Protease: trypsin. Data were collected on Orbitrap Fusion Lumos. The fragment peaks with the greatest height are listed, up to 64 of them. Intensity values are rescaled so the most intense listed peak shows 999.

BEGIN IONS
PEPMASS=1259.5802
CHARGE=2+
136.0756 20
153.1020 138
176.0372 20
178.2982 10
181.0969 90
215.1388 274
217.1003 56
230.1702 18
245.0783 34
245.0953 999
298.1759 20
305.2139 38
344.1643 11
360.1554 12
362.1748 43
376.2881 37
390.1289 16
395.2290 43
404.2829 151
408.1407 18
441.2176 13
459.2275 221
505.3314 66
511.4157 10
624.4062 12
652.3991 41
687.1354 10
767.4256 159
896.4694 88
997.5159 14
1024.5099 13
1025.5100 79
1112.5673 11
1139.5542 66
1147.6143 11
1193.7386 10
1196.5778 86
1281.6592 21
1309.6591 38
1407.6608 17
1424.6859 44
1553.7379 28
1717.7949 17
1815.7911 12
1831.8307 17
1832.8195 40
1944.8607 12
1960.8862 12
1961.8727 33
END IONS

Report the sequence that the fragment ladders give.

Precursor m/z = 1259.5802, charge = 2+, neutral mass = 2517.146 Da.

y ions in order from the C-terminus, measured from water plus a proton (19.018):
y2 215.1388: +196.1210 = a gap, perhaps P + V
y3 362.1748: +147.0360 = M(+15.99)
y4 459.2275: +97.0527 = P
Spacing between the final y ion and MH+: 2058.93 = a stretch that the mass alone does not identify

b series | from N-terminus | start H+ (1.007):
b1 404.2829: +403.2756 = V with the terminal +304.21
b2 505.3314: +101.0485 = T
b3 652.3991: +147.0677 = F
b4 767.4256: +115.0265 = D
b5 896.4694: +129.0438 = E
b6 1025.5100: +129.0406 = E
b7 1139.5542: +114.0442 = N
b8 1196.5778: +57.0236 = G
b9 1309.6591: +113.0813 = L/I
b10 1424.6859: +115.0268 = D
b11 1553.7379: +129.0520 = E
b13 1831.8307: +278.0928 = a gap, perhaps D + Y, or F + M, or M + M(+15.99)

Across the two ladders, b 1831.8307 to the complement of y 459.2275: 228.10 = a gap, perhaps D + L/I, or E + V, or M + P, or N + N

The steps fix [+304.2071]-VTFDEENGLDE<278.0928><228.10>PM[+15.9949]<196.1210>, where a mass stands for residues that they leave open. L stands for leucine or isoleucine, which have the same mass.

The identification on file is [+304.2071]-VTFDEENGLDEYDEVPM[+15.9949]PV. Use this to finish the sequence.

278.0928 Da is YD, whose residues add up to 278.090.
228.10 Da is EV, whose residues add up to 228.111.
196.1210 Da is PV, whose residues add up to 196.121.
Whole peptide: calculated 2517.143 Da, measured 2517.146.

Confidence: almost certain
Fragment matches: 136.0756 = imm. Y, 215.1388 = y2, 217.1003 = internal-PM[+15.9949]-CO, 245.0783 = internal-DE, 245.0953 = internal-PM[+15.9949], 298.1759 = y3-CH4SO, 305.2139 = tag ion, 344.1643 = y3-H2O, 362.1748 = y3, 376.2881 = a1, 390.1289 = internal-DEY-H2O, 395.2290 = y4-CH4SO, 404.2829 = b1, 408.1407 = internal-DEY, 441.2176 = y4-H2O, 459.2275 = y4, 505.3314 = b2, 624.4062 = a3, 652.3991 = b3, 767.4256 = b4, 896.4694 = b5, 997.5159 = a6, 1025.5100 = b6, 1139.5542 = b7, 1196.5778 = b8, 1281.6592 = a9, 1309.6591 = b9, 1407.6608 = b10-NH3, 1424.6859 = b10, 1553.7379 = b11, 1831.8307 = b13